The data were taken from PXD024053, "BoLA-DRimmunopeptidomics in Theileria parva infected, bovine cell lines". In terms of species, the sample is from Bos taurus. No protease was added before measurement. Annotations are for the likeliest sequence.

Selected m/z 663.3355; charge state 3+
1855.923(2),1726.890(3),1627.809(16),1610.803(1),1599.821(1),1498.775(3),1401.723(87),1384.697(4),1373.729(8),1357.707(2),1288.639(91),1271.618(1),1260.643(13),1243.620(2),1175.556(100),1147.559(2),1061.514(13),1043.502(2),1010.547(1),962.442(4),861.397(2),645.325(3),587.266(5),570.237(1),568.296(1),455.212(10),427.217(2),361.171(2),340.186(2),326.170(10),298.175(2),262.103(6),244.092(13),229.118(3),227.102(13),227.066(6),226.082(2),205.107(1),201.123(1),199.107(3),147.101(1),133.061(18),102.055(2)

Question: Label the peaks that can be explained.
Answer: y1+ +N (133.06); y2+ +E (262.10); y3+ +V (361.17); y5+ +PE (587.27); b7+ (861.40); b8+ +T (962.44); b9+ +V (1061.51); b10+ +N (1175.56); b11+ +I (1288.64); b12+ +L (1401.72); b13+ +P (1498.78); b14+ +E (1627.81); b15+ +V (1726.89); b16+ +E (1855.92); y2-H2O+ (244.09); y5-NH3+ (570.24); b9-H2O+ (1043.50); b11-NH3+ (1271.62); b12-NH3+ (1384.70); b14-NH3+ (1610.80); a10+ (1147.56); a11+ (1260.64); a12+ (1373.73); a14+ (1599.82); PE-CO internal (199.11); TV internal (201.12); PE internal (227.10); EV internal (229.12); PEV internal (326.17); LPE internal (340.19); PEVE internal (455.21); E immonium (102.06)

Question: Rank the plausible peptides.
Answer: {"DYHARFATVNILPEVEN": "99%"}

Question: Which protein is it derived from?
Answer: RBR-type E3 ubiquitin transferase (RNF19A, E1BIP5), residues 749 to 765.

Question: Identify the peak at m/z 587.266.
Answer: The annotation at m/z 587.266 is y5+, which stands for the last 5 residues (PEVEN), charge 1+.

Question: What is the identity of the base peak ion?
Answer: mz=1175.556; ion=b10+; description=the first 10 residues (DYHARFATVN), charge 1+

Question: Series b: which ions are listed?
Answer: b7, b8, b9, b10, b11, b12, b13, b14, b15 and b16.